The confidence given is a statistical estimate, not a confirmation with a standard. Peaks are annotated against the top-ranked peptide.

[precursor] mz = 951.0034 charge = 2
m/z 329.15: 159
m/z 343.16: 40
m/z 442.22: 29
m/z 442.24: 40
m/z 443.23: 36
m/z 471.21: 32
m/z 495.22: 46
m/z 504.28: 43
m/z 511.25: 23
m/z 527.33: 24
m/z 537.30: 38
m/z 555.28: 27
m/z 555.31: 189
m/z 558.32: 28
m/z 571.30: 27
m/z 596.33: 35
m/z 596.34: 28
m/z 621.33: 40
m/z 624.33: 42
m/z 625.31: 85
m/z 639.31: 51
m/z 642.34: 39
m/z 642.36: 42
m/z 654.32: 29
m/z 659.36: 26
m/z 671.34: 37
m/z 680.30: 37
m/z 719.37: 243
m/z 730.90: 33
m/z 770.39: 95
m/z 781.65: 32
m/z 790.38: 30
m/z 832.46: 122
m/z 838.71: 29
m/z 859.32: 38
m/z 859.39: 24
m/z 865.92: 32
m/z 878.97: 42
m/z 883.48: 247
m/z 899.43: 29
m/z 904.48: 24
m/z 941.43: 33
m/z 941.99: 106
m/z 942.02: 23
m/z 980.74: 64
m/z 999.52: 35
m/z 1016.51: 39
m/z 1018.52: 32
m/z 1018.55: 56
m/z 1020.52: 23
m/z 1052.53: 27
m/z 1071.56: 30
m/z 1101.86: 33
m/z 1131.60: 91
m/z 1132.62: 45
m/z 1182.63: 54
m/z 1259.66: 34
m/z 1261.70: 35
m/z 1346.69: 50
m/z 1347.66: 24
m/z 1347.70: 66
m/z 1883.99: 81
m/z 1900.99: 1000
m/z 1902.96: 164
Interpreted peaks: 504.28 -> y(4) | 719.37 -> y(6) | 832.46 -> y(7) | 1018.52 -> y(9) | 1131.60 -> y(10) | 1259.66 -> y(11) | 1346.69 -> y(12) | 329.15 -> b(3) | 442.24 -> b(4) | 555.31 -> b(5) | 642.34 -> b(6) | 770.39 -> b(7) | 883.48 -> b(8) | 1182.63 -> b(11) | 621.33 -> y(11)-H2O²⁺ | 537.30 -> b(5)-H2O | 624.33 -> b(6)-H2O | 625.31 -> b(6)-NH3 | 1052.53 -> b(10)-NH3 | 941.99 -> precursor-H2O²⁺ | 1900.99 -> precursor | 343.16 -> int. NDL | 1347.70 -> y(12) isotope
Putative peptide: VNDLLSQIDALNTDITR (99%)
Molecular formula: C80H137N23O30
Calculated monoisotopic mass: 1899.9902 Da
Matched intensity: 65%
Protein match: Flagellar hook-associated protein 1 (flaN, A0A0H3C503)
Protein positions: 168-184
Stretches of unproven order: V1-D3, D9-A10, N12-T13, D14-R17

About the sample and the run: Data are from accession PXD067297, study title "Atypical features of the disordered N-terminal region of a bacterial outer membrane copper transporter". The biological material was derived from Caulobacter vibrioides NA1000. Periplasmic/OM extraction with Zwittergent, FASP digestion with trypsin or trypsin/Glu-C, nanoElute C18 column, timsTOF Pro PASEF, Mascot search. Protein digestion was performed with trypsin. The instrument was timsTOF Pro.